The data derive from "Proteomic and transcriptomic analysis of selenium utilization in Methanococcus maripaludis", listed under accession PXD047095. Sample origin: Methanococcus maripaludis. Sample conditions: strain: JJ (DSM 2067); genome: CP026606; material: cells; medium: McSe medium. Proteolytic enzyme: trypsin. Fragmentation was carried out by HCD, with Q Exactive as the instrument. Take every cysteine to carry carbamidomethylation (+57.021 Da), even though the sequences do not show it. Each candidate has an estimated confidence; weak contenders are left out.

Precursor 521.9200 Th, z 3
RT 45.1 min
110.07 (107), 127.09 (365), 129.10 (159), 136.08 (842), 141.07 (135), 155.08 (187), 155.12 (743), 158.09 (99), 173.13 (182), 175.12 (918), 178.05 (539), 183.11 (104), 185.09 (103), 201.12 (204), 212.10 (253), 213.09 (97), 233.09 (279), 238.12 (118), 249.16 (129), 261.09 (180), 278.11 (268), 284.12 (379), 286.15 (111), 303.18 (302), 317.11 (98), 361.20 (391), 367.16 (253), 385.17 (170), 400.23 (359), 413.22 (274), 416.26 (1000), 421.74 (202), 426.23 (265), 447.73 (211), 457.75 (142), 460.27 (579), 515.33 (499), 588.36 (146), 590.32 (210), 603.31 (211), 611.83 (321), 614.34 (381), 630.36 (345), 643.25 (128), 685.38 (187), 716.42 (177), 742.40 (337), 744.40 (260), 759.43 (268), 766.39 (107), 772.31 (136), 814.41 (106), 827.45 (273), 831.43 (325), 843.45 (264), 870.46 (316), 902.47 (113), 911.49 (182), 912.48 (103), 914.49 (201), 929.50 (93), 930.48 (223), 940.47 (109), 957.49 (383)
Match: YNPGETASNDVLQR
How sure: 99%
Not ruled out: none
Molecular formula: C65H102N20O25
Matched intensity: 35%
Backbone bonds with an ion: 9 of 13
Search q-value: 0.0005
From protein: Tungsten-containing formylmethanofuran dehydrogenase 2 subunit B (fwdB, Q6LWL8)
Location: 322-335
Organism: Methanococcus maripaludis
Order not fixed by the main ion series: Y1-N2, P3-T6
Ions assigned:
immonium Y	136.08
y1-NH3	158.09
y1	175.12
b2-NH3	261.09
b2	278.11
int PGE	284.12
y2-NH3	286.15
y2	303.18
int SND	317.11
int PGET	385.17
y3	416.26
y4	515.33
y5	630.36
y6	744.40
y7-NH3	814.41
y7	831.43
y8	902.47